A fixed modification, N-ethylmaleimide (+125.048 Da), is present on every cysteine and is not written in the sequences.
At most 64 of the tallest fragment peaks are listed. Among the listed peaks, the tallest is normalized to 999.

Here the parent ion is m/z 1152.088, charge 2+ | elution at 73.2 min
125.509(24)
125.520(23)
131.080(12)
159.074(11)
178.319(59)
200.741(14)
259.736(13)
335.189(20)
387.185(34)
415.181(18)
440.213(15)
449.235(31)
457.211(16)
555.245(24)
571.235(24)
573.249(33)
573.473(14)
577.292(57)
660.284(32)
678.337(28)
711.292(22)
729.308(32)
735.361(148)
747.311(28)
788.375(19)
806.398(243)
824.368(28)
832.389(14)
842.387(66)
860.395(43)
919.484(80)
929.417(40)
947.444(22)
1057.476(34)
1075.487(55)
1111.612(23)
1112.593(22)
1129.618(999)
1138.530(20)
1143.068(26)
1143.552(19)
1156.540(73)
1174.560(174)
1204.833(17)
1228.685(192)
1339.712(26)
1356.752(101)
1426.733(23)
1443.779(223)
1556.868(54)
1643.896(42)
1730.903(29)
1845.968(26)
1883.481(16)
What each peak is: 335.189 -> y3 +STK, 449.235 -> y4 +N, 577.292 -> y6 +GA, 678.337 -> y7 +T, 735.361 -> y8 +G, 806.398 -> y9 +A, 919.484 -> y10 +I, 1129.618 -> y12 +PL, 1228.685 -> y13 +V, 1356.752 -> y14 +Q, 1443.779 -> y15 +S, 1556.868 -> y16 +L, 1643.896 -> y17 +S, 1730.903 -> y18 +S, 1845.968 -> y19 +D, 159.074 -> b2 +SA, 387.185 -> b4 +LD, 573.249 -> b6 +AD, 660.284 -> b7 +S, 747.311 -> b8 +S, 860.395 -> b9 +L, 947.444 -> b10 +S, 1075.487 -> b11 +Q, 1174.560 -> b12 +V, 788.375 -> y9-H2O, 1111.612 -> y12-H2O, 1112.593 -> y12-NH3, 1339.712 -> y14-NH3, 1426.733 -> y15-NH3, 440.213 -> b5-H2O, 555.245 -> b6-H2O, 729.308 -> b8-H2O, 842.387 -> b9-H2O, 929.417 -> b10-H2O, 1057.476 -> b11-H2O, 1156.540 -> b12-H2O, 131.080 -> a2, 1143.068 -> p-H2O 2+, 415.181 -> internal-LDAD
First choice: SALDADSSLSQVPLIAGTGANSTK
Probability correct: 99%
Competing matches: none found
Elemental formula: C96H163N27O38 | Intensity explained: 91% | Bonds covered: 17 of 23 | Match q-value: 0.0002 | Organism: Rhodotorula toruloides | Order not shown by the fragments: S1-A2, L3-D4, P13-L14, G19-A20, S22-K24

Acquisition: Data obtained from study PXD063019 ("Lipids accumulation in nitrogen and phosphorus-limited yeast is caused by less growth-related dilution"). Organisms in this study: Yarrowia lipolytica and Rhodotorula toruloides. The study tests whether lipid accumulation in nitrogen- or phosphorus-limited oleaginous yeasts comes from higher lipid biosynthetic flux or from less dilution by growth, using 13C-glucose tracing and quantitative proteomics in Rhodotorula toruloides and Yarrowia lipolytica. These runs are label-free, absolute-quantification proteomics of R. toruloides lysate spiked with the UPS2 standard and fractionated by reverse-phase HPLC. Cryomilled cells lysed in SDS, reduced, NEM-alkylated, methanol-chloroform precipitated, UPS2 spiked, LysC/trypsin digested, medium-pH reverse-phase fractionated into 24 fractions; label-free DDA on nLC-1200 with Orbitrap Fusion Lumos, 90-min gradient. Protease used: trypsin. Fragmentation: HCD.